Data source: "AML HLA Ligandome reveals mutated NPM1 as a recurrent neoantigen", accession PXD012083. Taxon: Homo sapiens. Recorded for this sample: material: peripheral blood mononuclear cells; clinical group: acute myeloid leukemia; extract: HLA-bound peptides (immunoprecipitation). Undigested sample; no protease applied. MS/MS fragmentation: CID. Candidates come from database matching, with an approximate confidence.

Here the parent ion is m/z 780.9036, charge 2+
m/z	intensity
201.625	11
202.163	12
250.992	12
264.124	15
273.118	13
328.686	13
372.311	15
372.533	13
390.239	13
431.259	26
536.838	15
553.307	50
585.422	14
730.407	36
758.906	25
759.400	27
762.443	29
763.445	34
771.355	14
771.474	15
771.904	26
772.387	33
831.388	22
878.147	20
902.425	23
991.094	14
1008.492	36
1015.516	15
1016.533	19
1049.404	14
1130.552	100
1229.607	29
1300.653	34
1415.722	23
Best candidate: RLAPDYDALDVANK
Estimated probability: 99%
Other possibilities: n/a
Mods: none
Theoretical neutral mass: 1559.7944 Da
Mass error: -1.1 ppm
Share of listed intensity explained: 53%
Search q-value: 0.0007
Protein match: Large ribosomal subunit protein uL23 (RPL23A, P62750)
Neutral mass: 1559.793 Da
Residues the ladder does not order: R1-D5, Y6-D7, N13-K14
Explained peaks:
431.259 → y4
730.407 → y7 +ALD
1008.492 → y9 +YD
553.307 → b5
831.388 → b7 +YD
902.425 → b8 +A
1015.516 → b9 +L
1130.552 → b10 +D
1229.607 → b11 +V
1300.653 → b12 +A
771.904 → p-H2O++
772.387 → p-NH3++